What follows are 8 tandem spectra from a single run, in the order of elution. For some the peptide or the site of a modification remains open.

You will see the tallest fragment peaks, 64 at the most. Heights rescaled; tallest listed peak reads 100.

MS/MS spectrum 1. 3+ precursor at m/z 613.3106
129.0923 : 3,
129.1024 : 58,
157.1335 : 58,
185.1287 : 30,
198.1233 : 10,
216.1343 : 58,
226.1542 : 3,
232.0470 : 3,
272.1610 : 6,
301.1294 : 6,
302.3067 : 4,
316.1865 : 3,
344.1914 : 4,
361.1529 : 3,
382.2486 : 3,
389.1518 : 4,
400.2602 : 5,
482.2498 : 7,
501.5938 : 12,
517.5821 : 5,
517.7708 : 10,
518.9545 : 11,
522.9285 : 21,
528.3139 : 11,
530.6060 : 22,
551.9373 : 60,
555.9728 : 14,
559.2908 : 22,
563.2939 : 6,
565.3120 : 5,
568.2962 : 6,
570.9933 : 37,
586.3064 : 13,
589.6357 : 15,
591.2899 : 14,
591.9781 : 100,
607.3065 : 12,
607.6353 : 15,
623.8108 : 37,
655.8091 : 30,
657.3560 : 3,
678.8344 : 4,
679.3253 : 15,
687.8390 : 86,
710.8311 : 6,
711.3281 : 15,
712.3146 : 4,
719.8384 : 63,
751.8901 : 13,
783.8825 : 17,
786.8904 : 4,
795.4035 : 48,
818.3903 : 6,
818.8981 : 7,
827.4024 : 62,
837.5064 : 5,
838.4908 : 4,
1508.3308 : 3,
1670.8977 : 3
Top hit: ALSKQEM(ox)ASASSSQR(me2)GR
How sure: favoured, 70%
Other contenders: ALSKQEM(ox)ASASSSQRGR(me2) - outside chance, 15%
Marked peaks for the first candidate:
| m/z | ion |
|---|---|
| 157.1335 | a(2) |
| 185.1287 | b(2) |
| 272.1610 | b(3) |
| 316.1865 | y(5)^2 |
| 344.1914 | internal SKQ |
| 382.2486 | b(4)-H2O |
| 482.2498 | y(9)^2 |
| 517.7708 | y(10)^2 |
| 522.9285 | y(14)^3 |
| 528.3139 | b(5) |
| 551.9373 | y(15)^3 |
| 559.2908 | y(11)-CH4SO^2 |
| 589.6357 | y(16)^3 |
| 591.2899 | y(11)^2 |
| 591.9781 | precursor-CH4SO^3 |
| 607.3065 | precursor-H2O^3 |
| 607.6353 | precursor-NH3^3 |
| 623.8108 | y(12)-CH4SO^2 |
| 655.8091 | y(12)^2 |
| 657.3560 | b(6) |
| 687.8390 | y(13)-CH4SO^2 |
| 710.8311 | y(13)-H2O^2 |
| 711.3281 | y(13)-NH3^2 |
| 719.8384 | y(13)^2 |
| 751.8901 | y(14)-CH4SO^2 |
| 783.8825 | y(14)^2 |
| 795.4035 | y(15)-CH4SO^2 |
| 818.3903 | y(15)-H2O^2 |
| 818.8981 | y(15)-H2O^2 iso1 |
| 827.4024 | y(15)^2 |

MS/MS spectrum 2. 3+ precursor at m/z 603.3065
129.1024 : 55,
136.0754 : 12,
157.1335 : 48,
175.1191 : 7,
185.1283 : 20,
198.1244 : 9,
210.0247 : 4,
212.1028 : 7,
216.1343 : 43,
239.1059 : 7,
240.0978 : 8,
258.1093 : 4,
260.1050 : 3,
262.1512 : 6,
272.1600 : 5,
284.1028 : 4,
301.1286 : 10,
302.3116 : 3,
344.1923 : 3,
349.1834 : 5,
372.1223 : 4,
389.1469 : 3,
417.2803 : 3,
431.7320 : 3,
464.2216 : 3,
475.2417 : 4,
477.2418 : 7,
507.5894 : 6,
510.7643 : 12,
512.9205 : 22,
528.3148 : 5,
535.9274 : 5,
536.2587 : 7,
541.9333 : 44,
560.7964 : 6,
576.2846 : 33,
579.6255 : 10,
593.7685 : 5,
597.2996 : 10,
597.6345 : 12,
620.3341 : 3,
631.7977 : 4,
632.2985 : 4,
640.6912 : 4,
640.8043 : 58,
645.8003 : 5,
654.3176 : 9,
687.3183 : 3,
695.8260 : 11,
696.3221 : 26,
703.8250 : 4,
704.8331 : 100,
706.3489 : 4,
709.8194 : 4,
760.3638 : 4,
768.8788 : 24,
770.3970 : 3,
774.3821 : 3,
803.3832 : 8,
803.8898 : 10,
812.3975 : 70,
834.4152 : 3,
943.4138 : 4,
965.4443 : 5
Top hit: ALSKQEMASASSSQR(me)GR
How sure: favoured, 80%
Other contenders: something unlisted - outside chance, 20%
Marked peaks:
| m/z | ion |
|---|---|
| 157.1335 | a(2) |
| 175.1191 | y(1) |
| 185.1283 | b(2) |
| 198.1244 | internal SK-H2O |
| 216.1343 | internal SK |
| 240.0978 | internal QE-H2O |
| 258.1093 | internal QE |
| 272.1600 | b(3) |
| 344.1923 | internal SKQ |
| 389.1469 | internal QEM |
| 431.7320 | y(8)^2 |
| 475.2417 | y(9)^2 |
| 510.7643 | y(10)^2 |
| 512.9205 | y(14)^3 |
| 528.3148 | b(5) |
| 541.9333 | y(15)^3 |
| 576.2846 | y(11)^2 |
| 579.6255 | y(16)^3 |
| 597.2996 | precursor-H2O^3 |
| 597.6345 | precursor-NH3^3 |
| 631.7977 | y(12)-H2O^2 |
| 632.2985 | y(12)-NH3^2 |
| 640.8043 | y(12)^2 |
| 695.8260 | y(13)-H2O^2 |
| 696.3221 | y(13)-NH3^2 |
| 703.8250 | b(14)^2 |
| 704.8331 | y(13)^2 |
| 760.3638 | y(14)-NH3^2 |
| 768.8788 | y(14)^2 |
| 774.3821 | y(7)-NH3 |
| 803.3832 | y(15)-H2O^2 |
| 803.8898 | y(15)-NH3^2 |
| 812.3975 | y(15)^2 |

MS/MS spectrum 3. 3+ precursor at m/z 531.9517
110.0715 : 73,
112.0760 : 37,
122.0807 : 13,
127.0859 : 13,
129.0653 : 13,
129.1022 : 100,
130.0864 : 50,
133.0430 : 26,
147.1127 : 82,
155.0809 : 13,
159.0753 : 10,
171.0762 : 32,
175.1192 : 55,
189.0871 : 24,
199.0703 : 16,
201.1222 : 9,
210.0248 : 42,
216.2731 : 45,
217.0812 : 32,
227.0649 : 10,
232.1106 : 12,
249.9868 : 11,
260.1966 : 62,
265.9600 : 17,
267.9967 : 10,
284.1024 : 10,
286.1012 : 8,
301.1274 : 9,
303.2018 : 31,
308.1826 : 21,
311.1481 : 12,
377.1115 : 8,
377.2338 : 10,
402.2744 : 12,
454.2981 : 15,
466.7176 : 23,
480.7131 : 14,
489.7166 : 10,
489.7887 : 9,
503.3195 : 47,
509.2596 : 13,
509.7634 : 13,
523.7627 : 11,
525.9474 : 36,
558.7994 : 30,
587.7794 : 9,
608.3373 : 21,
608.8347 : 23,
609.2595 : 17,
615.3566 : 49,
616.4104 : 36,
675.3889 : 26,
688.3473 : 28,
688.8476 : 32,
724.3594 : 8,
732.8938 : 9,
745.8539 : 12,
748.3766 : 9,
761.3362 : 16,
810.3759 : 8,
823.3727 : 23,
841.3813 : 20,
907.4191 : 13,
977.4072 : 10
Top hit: EDSQRPGAHLTVK(fo)K
How sure: probable, 90%
Other contenders: none found
Matched intensity: 43%
Stretches of unproven order: S3-R5, P6-A8
Marked peaks:
| m/z | ion |
|---|---|
| 110.0715 | Imm-H |
| 129.1022 | y(1)-H2O |
| 130.0864 | y(1)-NH3 |
| 147.1127 | y(1) |
| 217.0812 | a(2) |
| 227.0649 | b(2)-H2O |
| 303.2018 | y(2) |
| 377.2338 | y(6)^2 |
| 402.2744 | y(3) |
| 480.7131 | b(9)-H2O^2 |
| 489.7166 | b(9)^2 |
| 489.7887 | y(9)^2 |
| 503.3195 | y(4) |
| 525.9474 | precursor-H2O^3 |
| 587.7794 | b(11)-H2O^2 |
| 616.4104 | y(5) |
| 675.3889 | y(12)^2 |
| 724.3594 | b(13)^2 |
| 732.8938 | y(13)^2 |
| 823.3727 | b(8)-H2O |
| 841.3813 | b(8) |

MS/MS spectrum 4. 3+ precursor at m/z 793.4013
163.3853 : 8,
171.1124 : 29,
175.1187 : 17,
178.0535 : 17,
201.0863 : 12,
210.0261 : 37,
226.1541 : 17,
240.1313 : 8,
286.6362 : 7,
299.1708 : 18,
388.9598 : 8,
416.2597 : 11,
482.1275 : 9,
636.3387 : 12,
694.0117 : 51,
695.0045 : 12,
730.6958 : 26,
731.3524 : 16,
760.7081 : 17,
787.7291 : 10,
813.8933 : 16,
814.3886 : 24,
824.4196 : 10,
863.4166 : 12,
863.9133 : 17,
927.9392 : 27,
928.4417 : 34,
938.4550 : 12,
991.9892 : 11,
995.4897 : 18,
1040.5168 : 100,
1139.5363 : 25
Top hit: VAQPKEVYQQQQYGSGGR(me2)GNR
How sure: outside chance, 30%
Other contenders: something unlisted - favoured, 70%
Marked peaks:
| m/z | ion |
|---|---|
| 171.1124 | b(2) |
| 175.1187 | y(1) |
| 226.1541 | internal PK |
| 299.1708 | b(3) |
| 636.3387 | b(6)-NH3 |
| 694.0117 | y(18)^3 |
| 787.7291 | precursor-NH3^3 |
| 813.8933 | y(14)^2 |
| 814.3886 | y(14)^2 iso1 |
| 863.4166 | y(15)^2 |
| 863.9133 | y(15)^2 iso1 |
| 927.9392 | y(16)^2 |
| 928.4417 | y(16)^2 iso1 |
| 991.9892 | y(17)^2 |
| 1040.5168 | y(18)^2 |

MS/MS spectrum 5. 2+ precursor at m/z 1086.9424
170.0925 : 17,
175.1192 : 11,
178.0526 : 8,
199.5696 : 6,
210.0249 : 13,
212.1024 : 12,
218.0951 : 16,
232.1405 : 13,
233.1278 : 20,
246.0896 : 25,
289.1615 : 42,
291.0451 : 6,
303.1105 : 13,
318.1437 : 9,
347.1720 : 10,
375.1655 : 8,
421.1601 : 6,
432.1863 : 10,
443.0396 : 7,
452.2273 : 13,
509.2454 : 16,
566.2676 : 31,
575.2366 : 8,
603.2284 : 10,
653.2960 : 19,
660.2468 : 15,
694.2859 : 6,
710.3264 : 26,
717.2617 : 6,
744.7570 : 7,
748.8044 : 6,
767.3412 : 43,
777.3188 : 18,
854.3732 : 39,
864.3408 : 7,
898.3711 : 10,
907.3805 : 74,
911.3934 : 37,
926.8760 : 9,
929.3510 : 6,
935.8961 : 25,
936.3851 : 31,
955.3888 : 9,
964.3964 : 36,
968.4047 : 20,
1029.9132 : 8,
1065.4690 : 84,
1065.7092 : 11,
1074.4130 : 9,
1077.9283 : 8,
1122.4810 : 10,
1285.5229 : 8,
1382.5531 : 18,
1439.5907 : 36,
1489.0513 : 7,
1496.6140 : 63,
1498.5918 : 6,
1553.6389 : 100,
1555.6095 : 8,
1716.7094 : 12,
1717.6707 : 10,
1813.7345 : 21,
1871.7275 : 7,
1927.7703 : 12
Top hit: NMGGPYGGGN(-nh3)YGPGGSGGSGGYGGR
How sure: favoured, 70%
Other contenders: something unlisted - outside chance, 30%
Marked peaks:
| m/z | ion |
|---|---|
| 175.1192 | y(1) |
| 212.1024 | internal GGP |
| 218.0951 | a(2) |
| 232.1405 | y(2) |
| 246.0896 | b(2) |
| 289.1615 | y(3) |
| 303.1105 | b(3) |
| 318.1437 | internal GPY |
| 375.1655 | internal GGPY |
| 432.1863 | internal PYGGG |
| 452.2273 | y(4) |
| 509.2454 | y(5) |
| 566.2676 | y(6) |
| 603.2284 | b(6)-NH3 |
| 653.2960 | y(7) |
| 660.2468 | b(7)-NH3 |
| 710.3264 | y(8) |
| 717.2617 | b(8)-NH3 |
| 748.8044 | y(18)^2 |
| 767.3412 | y(9) |
| 777.3188 | y(19)^2 |
| 854.3732 | y(10) |
| 898.3711 | y(21)-H2O^2 |
| 907.3805 | y(21)^2 |
| 911.3934 | y(11) |
| 926.8760 | y(22)-H2O^2 |
| 935.8961 | y(22)^2 |
| 955.3888 | y(23)-H2O^2 |
| 964.3964 | y(23)^2 |
| 968.4047 | y(12) |
| 1029.9132 | y(24)^2 |
| 1065.4690 | y(13) |
| 1077.9283 | precursor-H2O^2 |
| 1122.4810 | y(14) |
| 1382.5531 | y(16) |
| 1439.5907 | y(17) |
| 1496.6140 | y(18) |
| 1553.6389 | y(19) |
| 1716.7094 | y(20) |
| 1813.7345 | y(21) |
| 1927.7703 | y(23) |

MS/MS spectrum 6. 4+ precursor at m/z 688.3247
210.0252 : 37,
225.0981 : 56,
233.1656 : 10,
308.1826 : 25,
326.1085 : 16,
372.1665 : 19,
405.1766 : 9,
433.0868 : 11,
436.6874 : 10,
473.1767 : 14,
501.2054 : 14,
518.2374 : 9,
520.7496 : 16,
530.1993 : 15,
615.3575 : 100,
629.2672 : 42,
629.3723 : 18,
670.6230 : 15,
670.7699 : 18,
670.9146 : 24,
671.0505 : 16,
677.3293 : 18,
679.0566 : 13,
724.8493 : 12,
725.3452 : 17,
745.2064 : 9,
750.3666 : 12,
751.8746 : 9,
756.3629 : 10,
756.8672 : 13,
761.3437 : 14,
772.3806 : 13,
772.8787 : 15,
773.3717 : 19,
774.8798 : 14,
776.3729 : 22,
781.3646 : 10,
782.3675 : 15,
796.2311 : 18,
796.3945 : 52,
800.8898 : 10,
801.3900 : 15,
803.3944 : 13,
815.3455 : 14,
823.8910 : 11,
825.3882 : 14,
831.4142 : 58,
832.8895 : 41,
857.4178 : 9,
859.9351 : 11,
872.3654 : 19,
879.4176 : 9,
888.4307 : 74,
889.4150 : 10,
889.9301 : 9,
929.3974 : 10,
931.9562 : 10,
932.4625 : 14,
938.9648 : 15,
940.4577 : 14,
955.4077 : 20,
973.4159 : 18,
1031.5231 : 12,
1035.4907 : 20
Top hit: SHFEQWGTLTDC(cam)VVM(ox)RD(cam)PNTKR
How sure: uncertain, 60%
Other contenders: SHFEQWGTLTD(cam)C(cam)VVM(ox)RDPNTKR - outside chance, 10%; something unlisted - outside chance, 30%
Marked peaks for the first candidate:
| m/z | ion |
|---|---|
| 225.0981 | b(2) |
| 308.1826 | y(5)^2 |
| 372.1665 | b(3) |
| 405.1766 | internal FEQ |
| 436.6874 | b(7)^2 |
| 501.2054 | b(4) |
| 615.3575 | y(5) |
| 629.2672 | b(5) |
| 724.8493 | y(11)^2 |
| 725.3452 | y(11)^2 iso1 |
| 750.3666 | y(12)-CH4SO^2 |
| 773.3717 | y(12)-H2O^2 |
| 782.3675 | y(12)^2 |
| 815.3455 | b(6) |
| 823.8910 | y(13)-H2O^2 |
| 832.8895 | y(13)^2 |
| 872.3654 | b(7) |
| 955.4077 | b(8)-H2O |
| 973.4159 | b(8) |

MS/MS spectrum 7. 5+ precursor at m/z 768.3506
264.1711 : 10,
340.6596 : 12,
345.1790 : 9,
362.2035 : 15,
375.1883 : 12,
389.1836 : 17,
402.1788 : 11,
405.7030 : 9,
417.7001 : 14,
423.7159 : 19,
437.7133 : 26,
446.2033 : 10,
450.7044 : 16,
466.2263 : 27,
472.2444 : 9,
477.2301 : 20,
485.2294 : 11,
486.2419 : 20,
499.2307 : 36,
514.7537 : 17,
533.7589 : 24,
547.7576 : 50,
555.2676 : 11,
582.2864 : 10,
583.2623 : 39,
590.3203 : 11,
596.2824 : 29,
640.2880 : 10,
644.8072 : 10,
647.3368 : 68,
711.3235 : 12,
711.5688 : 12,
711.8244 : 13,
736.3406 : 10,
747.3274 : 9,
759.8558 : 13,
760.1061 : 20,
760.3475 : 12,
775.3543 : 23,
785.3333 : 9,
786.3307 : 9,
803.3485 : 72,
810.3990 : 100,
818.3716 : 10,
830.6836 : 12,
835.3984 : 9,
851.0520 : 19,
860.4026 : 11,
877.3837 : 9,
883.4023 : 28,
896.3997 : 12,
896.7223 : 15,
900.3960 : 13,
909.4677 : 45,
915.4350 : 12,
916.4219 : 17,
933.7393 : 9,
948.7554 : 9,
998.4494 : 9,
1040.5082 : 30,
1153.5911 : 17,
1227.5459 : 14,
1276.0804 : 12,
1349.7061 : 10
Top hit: YGPQYGHPPPPPPPPEYGPHADSPVLMVYGLDQSK + an iron(III) ion in place of three protons (+52.911 Da) (site open)
How sure: probable, 90%
Other contenders: none found
Taxon: Homo sapiens
Marked peaks:
| m/z | ion |
|---|---|
| 345.1790 | y(3)-NH3 |
| 362.2035 | y(3) |
| 389.1836 | internal PQY |
| 402.1788 | b(7)^2 |
| 405.7030 | y(7)^2 |
| 446.2033 | b(4) |
| 450.7044 | b(8)^2 |
| 477.2301 | y(4) |
| 499.2307 | b(9)^2 |
| 547.7576 | b(10)^2 |
| 583.2623 | internal PQYGH |
| 590.3203 | y(5) |
| 596.2824 | b(11)^2 |
| 644.8072 | b(12)^2 |
| 647.3368 | y(6) |
| 775.3543 | a(7) |
| 785.3333 | b(7)-H2O |
| 786.3307 | b(7)-H2O iso1 |
| 803.3485 | b(7) |
| 810.3990 | y(7) |
| 900.3960 | b(8) |
| 909.4677 | y(8) |
| 1040.5082 | y(9) |
| 1153.5911 | y(10) |
| 1349.7061 | y(12) |

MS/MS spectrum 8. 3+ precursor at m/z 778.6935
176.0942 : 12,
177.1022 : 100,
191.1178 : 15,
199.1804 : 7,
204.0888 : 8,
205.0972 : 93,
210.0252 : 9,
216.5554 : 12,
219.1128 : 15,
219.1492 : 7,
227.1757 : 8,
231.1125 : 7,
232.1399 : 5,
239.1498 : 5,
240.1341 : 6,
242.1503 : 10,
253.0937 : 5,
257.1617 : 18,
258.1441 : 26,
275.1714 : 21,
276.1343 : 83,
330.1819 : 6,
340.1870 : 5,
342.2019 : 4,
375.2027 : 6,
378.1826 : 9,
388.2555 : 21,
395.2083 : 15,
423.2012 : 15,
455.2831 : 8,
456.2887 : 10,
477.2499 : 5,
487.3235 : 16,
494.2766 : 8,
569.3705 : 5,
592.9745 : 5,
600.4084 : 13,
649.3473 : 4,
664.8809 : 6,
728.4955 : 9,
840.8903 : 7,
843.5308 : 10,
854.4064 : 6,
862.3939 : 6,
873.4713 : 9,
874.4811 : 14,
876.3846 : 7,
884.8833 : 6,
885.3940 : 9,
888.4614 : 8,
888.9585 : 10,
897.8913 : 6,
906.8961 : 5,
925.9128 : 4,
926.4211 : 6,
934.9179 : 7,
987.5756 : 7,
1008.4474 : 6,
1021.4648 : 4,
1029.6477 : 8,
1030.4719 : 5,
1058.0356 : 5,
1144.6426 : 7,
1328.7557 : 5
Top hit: GFAFVTFDDHDSVDKIVIQK and an iron(III) ion in place of three protons (+52.911 Da), position not fixed by the fragments
How sure: probable, 90%
Other contenders: none found
Marked peaks:
| m/z | ion |
|---|---|
| 177.1022 | a(2) |
| 191.1178 | internal FA-CO |
| 205.0972 | b(2) |
| 219.1128 | internal FA |
| 242.1503 | internal IQ |
| 253.0937 | internal HD |
| 257.1617 | y(2)-H2O |
| 258.1441 | y(2)-NH3 |
| 275.1714 | y(2) |
| 276.1343 | b(3) |
| 388.2555 | y(3) |
| 395.2083 | a(4) |
| 423.2012 | b(4) |
| 487.3235 | y(4) |
| 600.4084 | y(5) |
| 843.5308 | y(7) |
| 897.8913 | y(15)-H2O^2 |
| 906.8961 | y(15)^2 |

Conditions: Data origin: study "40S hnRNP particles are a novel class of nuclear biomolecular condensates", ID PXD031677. Source organism: Homo sapiens. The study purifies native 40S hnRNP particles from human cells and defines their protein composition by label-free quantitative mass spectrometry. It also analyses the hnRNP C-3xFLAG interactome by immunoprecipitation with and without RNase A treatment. The digesting enzyme was trypsin.